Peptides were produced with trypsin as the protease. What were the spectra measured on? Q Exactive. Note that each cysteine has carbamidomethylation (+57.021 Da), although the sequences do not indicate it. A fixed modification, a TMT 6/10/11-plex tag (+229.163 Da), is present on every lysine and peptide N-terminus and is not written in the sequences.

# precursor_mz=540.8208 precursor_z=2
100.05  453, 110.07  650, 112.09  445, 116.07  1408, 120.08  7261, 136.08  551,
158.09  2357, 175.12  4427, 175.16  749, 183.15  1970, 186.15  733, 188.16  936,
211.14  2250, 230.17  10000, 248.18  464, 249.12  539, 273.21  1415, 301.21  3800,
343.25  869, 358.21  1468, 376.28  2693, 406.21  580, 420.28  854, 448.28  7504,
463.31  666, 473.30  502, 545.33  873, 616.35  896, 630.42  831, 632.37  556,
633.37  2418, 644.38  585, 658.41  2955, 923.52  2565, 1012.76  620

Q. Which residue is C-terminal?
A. Residue: arginine (R).

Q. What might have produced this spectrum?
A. AFPLFTR (probable, 95%)

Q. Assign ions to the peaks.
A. 112.09 Imm-R-17 | 120.08 Imm-F | 158.09 y1-17 | 175.12 y1 | 183.15 internal PL-28 | 211.14 internal PL | 230.17 whole tag | 249.12 internal FT | 273.21 a1 | 301.21 b1 | 358.21 internal FPL | 406.21 y3-17 | 420.28 a2 | 448.28 b2 | 545.33 b3 | 616.35 y5-17 | 630.42 a4 | 633.37 y5 | 658.41 b4

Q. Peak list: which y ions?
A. y1 and y5.

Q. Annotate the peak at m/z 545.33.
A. m/z 545.33, ion b3, the first 3 residues (AFP), charge 1+.

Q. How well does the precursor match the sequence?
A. The error is -5.6 ppm, given a calculated m/z of 540.8238.